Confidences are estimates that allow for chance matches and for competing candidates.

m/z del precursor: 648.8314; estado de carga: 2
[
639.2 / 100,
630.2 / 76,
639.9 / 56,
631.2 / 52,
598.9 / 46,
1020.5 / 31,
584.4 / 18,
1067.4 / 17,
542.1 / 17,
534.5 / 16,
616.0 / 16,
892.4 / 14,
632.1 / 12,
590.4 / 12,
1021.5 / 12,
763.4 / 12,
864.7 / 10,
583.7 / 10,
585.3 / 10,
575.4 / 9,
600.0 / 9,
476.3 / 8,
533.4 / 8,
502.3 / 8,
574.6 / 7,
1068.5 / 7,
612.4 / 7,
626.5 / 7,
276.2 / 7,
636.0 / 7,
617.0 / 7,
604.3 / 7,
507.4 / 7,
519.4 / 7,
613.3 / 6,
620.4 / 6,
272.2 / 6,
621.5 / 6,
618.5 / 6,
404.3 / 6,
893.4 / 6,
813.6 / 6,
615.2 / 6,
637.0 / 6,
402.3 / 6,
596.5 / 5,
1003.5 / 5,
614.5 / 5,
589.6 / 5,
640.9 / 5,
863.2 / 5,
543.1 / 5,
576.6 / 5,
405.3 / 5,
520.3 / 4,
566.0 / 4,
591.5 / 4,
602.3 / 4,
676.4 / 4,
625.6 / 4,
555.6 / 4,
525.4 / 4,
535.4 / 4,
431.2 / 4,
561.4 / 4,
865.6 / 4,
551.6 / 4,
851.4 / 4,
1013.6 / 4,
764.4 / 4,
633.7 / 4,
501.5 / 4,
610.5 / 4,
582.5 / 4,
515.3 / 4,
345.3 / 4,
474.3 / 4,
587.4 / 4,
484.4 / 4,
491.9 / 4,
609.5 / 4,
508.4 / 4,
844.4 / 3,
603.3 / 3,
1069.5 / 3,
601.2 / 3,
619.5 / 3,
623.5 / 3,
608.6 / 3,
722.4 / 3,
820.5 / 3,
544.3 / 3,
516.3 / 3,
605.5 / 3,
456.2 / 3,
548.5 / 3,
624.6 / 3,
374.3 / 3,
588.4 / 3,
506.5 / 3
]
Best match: FKQESTVATER picked at isotope +1 (confidence 90%)
Molecular formula: C55H90N16O20
Share of listed intensity explained: 26%
Bond coverage: 6 of 10
Observed mass: 1295.648 Da (M+1 peak)
Matched peaks: 276.2 b2+, 404.3 b3+, 476.3 y4+, 515.3 b4-H2O+, 533.4 b4+, 575.4 y5+, 602.3 b5-H2O+, 620.4 b5+, 639.2 prec-H2O++, 676.4 y6+, 763.4 y7+, 764.4 y7+ 13C, 820.5 b7+, 892.4 y8+, 893.4 y8+ 13C, 1020.5 y9+, 1021.5 y9+ 13C

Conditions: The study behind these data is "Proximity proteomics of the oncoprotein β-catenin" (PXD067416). The sample material stems from Homo sapiens. Conditions of this sample: strain: HEK293T; material: cells, streptavidin pull-down of biotinylated proteins; treatment: biotin; dose: 50 µM biotin; time: 18 h biotin labelling; medium: DMEM with 10% fetal bovine serum. Protein digestion was performed with trypsin. Peptides were fragmented with CID and the spectra were recorded on LTQ Orbitrap Velos. Fragment m/z values are accurate only to about 0.5.